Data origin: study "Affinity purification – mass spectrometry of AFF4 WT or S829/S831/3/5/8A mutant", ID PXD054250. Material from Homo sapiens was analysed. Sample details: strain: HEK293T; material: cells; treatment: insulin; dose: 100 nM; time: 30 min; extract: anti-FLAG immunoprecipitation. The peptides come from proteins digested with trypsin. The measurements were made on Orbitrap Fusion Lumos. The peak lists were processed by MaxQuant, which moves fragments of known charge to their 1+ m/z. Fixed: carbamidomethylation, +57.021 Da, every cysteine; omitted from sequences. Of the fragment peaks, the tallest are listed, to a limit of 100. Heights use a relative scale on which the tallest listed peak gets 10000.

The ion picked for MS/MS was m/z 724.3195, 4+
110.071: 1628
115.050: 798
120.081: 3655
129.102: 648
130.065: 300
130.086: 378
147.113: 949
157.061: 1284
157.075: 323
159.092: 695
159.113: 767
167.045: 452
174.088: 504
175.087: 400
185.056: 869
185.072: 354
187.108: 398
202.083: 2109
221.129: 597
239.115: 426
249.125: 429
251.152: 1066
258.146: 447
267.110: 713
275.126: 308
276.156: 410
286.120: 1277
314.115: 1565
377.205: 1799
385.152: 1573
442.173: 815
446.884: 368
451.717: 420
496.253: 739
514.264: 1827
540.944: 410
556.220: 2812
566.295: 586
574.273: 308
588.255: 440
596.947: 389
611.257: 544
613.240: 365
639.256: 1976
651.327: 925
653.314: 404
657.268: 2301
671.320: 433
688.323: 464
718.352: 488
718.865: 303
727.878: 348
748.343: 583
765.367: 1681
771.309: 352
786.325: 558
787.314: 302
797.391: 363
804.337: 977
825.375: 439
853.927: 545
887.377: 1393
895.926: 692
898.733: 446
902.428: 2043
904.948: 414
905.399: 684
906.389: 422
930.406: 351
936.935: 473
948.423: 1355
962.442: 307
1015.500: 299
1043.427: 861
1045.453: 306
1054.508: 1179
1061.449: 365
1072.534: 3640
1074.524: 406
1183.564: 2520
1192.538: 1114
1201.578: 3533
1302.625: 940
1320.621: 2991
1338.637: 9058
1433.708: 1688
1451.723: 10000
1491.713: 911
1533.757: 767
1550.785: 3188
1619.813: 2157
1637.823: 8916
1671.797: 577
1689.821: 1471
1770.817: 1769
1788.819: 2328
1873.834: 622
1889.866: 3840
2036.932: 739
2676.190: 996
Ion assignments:
- 902.428: y7
- 451.717: y7^2
- 1072.534: y9 +GL
- 1201.578: y10 +E
- 258.146: b3 +GSL
- 1061.449: b20^2
- 1183.564: y10-H2O
- 110.071: Imm-H
- 120.081: Imm-F
Putative peptide: GSLAGSVGCCSDRQEEEGLEFLDHLE
Confidence: 60%
Observed mass: 2893.249 Da